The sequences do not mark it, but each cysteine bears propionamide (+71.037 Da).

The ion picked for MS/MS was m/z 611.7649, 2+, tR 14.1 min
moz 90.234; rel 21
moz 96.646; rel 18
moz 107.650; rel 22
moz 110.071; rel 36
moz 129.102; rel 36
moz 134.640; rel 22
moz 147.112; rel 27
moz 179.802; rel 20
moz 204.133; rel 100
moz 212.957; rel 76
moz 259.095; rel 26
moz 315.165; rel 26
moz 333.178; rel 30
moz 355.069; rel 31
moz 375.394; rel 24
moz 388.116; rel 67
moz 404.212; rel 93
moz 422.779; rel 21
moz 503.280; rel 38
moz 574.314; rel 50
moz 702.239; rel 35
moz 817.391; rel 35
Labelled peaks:
147.112 → y1
204.133 → y2
333.178 → y3
404.212 → y4
503.280 → y5
574.314 → y6
817.391 → y8
259.095 → b2
129.102 → y1-H2O
315.165 → y3-H2O
388.116 → b3-H2O
702.239 → b6-H2O
Leading candidate: EEM[Oxidation]DQAVAEGK - 99%
Chemical formula: C48H79N13O22S
Error: -2.5 ppm
Bonds covered: 8 of 10
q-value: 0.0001
From protein: Bifunctional coenzyme A synthase (COASY, E1BEL9)
Observed mass: 1221.515 Da

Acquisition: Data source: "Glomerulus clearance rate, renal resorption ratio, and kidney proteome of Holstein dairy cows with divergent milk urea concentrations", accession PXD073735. Source organism: Bos taurus. Sample details: strain: German Holstein; material: kidney cortex and medulla; medium: total mixed ration, 15% crude protein. Digestion enzyme: trypsin. Data acquired on Q Exactive HF.